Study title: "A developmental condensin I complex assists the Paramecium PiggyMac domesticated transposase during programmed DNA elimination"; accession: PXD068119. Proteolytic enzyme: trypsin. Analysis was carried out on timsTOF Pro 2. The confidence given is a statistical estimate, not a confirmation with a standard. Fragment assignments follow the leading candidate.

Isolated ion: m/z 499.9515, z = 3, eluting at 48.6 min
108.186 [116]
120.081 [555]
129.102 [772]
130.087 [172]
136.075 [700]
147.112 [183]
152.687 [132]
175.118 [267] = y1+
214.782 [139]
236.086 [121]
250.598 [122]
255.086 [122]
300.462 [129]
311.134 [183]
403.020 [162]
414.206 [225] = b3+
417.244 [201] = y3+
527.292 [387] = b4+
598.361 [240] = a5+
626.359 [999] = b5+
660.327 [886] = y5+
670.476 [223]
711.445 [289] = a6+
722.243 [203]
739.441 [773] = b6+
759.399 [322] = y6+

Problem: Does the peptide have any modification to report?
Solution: No, none.

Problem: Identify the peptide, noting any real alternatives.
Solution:
1. RQELVLVNELER - very strong, 99%

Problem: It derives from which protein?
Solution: Trichocyst matrix protein (GSPATT00028047001, A0BEP7), residues 329 to 340 (shared; other genes: 1).

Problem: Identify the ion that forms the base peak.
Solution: The peak at m/z 626.359 is assigned to b5+, which represents the first 5 residues (RQELV), charge 1+.

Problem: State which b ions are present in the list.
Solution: b3, b4, b5 and b6.